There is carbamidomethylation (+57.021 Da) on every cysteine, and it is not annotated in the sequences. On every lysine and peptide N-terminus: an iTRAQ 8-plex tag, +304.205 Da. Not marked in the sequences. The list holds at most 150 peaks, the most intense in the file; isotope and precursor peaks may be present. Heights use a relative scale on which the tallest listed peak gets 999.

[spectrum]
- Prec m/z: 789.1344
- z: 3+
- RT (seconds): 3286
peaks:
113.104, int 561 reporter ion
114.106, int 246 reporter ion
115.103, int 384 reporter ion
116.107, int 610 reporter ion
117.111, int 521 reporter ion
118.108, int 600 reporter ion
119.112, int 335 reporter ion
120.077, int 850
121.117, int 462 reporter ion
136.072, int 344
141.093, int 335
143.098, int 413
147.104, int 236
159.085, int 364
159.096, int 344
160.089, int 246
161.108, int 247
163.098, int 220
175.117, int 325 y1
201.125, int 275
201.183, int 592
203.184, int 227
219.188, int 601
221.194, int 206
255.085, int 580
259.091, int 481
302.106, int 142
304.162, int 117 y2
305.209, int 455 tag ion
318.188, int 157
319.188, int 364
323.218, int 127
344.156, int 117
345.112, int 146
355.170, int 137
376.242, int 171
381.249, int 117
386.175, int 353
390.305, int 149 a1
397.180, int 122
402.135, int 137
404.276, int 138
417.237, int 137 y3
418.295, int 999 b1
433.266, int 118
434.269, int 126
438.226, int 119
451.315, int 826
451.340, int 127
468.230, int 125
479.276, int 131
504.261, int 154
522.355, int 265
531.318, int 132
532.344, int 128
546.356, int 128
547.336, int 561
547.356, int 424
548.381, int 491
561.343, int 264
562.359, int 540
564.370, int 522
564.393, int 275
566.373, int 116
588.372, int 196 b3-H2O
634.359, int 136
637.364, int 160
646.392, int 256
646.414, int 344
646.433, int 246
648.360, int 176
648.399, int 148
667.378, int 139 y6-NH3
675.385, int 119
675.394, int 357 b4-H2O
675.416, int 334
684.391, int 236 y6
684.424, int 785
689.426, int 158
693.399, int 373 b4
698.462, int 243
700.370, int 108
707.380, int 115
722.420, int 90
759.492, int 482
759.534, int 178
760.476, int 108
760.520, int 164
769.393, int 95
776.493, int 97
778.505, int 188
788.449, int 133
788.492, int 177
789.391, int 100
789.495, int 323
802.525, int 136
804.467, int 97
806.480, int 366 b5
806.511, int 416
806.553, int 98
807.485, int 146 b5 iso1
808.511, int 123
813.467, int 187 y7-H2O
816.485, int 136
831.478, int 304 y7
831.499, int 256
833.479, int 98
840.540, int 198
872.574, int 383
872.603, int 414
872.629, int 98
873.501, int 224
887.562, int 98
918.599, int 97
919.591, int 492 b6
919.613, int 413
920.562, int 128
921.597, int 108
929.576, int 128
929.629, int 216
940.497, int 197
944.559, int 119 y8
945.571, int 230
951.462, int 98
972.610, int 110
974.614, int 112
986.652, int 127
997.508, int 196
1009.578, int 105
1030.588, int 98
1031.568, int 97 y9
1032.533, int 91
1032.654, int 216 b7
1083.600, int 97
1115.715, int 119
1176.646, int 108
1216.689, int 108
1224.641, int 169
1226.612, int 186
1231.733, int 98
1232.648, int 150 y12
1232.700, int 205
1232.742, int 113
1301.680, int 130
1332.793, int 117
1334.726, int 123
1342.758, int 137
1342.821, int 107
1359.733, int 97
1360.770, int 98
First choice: LTSSILLTGGSSLFPGIIER - 99%
PTMs: only the fixed ones; Chemical formula: C100[13C]7H181N26[15N]O32; Calculated mass: 2364.3571 Da; Precursor mass error: +10.2 ppm; Explained intensity: 26%; Bonds covered: 13 of 19; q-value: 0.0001; Precursor neutral mass: 2364.381 Da

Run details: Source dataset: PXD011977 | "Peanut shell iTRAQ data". Organism(s): Arachis hypogaea. Sample conditions: run type: fraction series; material: shell; extract: high-pH reversed-phase peptide fraction; itraq channels: mixed treatment conditions. The protease used was trypsin. The spectra were recorded on TripleTOF 5600.